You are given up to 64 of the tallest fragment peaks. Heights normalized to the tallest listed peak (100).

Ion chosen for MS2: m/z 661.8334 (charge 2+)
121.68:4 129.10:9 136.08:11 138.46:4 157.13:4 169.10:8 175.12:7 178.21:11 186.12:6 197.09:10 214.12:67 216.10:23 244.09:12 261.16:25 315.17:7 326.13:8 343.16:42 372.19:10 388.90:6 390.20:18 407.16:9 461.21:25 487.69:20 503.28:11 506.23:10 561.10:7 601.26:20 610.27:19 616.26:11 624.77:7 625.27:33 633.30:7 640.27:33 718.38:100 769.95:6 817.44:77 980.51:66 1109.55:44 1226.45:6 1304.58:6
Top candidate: VNEYVSQLENK
Reliability: very high
Calculated mass: 1321.6514 Da; Error: +0.6 ppm; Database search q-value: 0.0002; Organism: Trichoplusia ni; Measured neutral mass: 1321.652 Da; Order not shown by the fragments: V1-N2, S6-Q7, N10-K11
Fragment matches:
261.16 → y2
390.20 → y3
503.28 → y4
718.38 → y6
817.44 → y7
980.51 → y8
1109.55 → y9
214.12 → b2
343.16 → b3
506.23 → b4
129.10 → y1-H2O
372.19 → y3-H2O
197.09 → b2-NH3
326.13 → b3-NH3
186.12 → a2
315.17 → a3
216.10 → internal SQ
244.09 → internal NE
407.16 → internal NEY
136.08 → imm(Y)

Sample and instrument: The study covers Spodoptera frugiperda and Trichoplusia ni. Sample details: strain: High Five; material: cells; extract: tryptic peptides, high pH reversed-phase prefractionated; method: MaxQuant Andromeda peak list, HCD FTMS. Enzymatic digestion was performed using trypsin. Fragments with a clear isotope pattern were recalculated as singly charged ions.